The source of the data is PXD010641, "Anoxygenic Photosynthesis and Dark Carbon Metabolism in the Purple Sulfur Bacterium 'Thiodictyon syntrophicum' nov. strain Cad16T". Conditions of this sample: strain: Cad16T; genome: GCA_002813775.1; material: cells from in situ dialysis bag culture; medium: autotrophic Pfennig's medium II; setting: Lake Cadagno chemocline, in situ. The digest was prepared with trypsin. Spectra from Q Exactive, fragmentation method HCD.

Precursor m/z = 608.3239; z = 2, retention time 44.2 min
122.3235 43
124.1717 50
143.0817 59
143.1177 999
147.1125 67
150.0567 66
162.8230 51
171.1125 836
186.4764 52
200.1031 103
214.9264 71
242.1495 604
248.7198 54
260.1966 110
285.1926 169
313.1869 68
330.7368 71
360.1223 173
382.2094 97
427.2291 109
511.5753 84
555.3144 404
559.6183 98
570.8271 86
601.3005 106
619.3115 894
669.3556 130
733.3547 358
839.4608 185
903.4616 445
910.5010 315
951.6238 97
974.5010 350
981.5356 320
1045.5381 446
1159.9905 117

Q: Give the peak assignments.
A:
147.1125	y1
260.1966	y2
619.3115	y5
733.3547	y6
903.4616	y8
974.5010	y9
1045.5381	y10
171.1125	b2
242.1495	b3
313.1869	b4
555.3144	y5-CH4SO
601.3005	y5-H2O
669.3556	y6-CH4SO
839.4608	y8-CH4SO
910.5010	y9-CH4SO
981.5356	y10-CH4SO
143.1177	a2
285.1926	a4
143.0817	internal AA
200.1031	internal AAG
360.1223	internal PM[Oxidation]D
382.2094	internal GLNP

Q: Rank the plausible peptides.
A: AVAAGLNPM[Oxidation]DLK
Confidence: 0.99

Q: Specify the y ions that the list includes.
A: y1, y2, y5, y6, y8, y9 and y10.

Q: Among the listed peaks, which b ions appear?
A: b2, b3 and b4.

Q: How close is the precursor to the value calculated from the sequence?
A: The deviation from the calculated m/z of 608.3237 is +0.3 ppm.